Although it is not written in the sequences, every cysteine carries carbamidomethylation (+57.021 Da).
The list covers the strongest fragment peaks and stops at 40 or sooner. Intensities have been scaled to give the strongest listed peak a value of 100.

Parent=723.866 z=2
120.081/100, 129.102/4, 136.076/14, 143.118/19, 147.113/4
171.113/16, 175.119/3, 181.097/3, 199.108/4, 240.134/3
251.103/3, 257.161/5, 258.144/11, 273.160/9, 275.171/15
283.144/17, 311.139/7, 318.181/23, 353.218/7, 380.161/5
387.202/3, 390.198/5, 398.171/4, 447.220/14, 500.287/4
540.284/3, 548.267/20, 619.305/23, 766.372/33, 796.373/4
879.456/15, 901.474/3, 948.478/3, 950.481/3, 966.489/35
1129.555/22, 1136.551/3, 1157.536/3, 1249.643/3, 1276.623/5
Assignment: GLFYSLFATGDQK
Posterior probability: 0.99
Modified residues: none
Backbone bonds with an ion: 11 of 12
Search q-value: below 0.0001
Residues whose order the peaks leave open: G1-L2
Peak identities: 120.081 is immonium F, 129.102 is y1-18, 136.076 is immonium Y, 143.118 is a2, 147.113 is y1, 171.113 is b2, 251.103 is internal-YS, 257.161 is y2-18, 258.144 is y2-17, 275.171 is y2, 283.144 is internal-FY-28, 311.139 is internal-FY, 318.181 is b3, 380.161 is internal-FYS-18, 390.198 is y3, 398.171 is internal-FYS, 447.220 is y4, 548.267 is y5, 619.305 is y6, 766.372 is y7, 879.456 is y8, 948.478 is y9-18, 966.489 is y9, 1129.555 is y10, 1276.623 is y11

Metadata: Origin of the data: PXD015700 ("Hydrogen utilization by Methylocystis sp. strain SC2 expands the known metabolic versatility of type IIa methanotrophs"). Origin (species): Methylocystis hydrogenophila. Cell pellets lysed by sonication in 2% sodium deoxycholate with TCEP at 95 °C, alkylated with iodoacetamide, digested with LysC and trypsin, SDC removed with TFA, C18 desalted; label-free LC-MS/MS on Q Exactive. Conditions of this sample: strain: SC2; material: cells. Digestion protease: trypsin. The data come from Q Exactive.